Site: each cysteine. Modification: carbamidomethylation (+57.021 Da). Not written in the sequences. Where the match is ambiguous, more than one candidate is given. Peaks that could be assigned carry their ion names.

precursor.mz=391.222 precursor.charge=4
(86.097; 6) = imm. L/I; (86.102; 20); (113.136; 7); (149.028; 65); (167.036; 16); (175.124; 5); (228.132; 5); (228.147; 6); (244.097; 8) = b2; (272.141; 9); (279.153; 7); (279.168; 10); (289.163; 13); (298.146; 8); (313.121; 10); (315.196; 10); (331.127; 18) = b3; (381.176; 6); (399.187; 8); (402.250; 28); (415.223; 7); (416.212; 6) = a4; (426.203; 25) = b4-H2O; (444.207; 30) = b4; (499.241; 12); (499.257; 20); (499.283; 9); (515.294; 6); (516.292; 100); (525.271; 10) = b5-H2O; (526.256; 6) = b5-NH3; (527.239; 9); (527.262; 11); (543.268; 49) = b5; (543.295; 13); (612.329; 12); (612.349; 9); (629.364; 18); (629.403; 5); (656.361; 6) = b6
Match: QDSLVILTIM[Oxidation]ATLK
Conf.: fairly high
Formula: C69H124N16O22S | Theoretical neutral mass: 1560.8797 Da | Protein: Transmembrane protein 106C (TMEM106C, Q9BVX2) | Location: 128-141 | Observed mass: 1560.859 Da | Stretches of unproven order: Q1-D2, L7-K14

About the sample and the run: Sample species: Homo sapiens. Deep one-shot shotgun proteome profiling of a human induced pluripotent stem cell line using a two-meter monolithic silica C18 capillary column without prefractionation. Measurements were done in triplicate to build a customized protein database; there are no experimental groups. Recorded for this sample: strain: induced pluripotent stem cell line 606A1, passage 46; material: cell lysate. Protein digestion was performed with trypsin. The peptides were measured on TripleTOF 5600.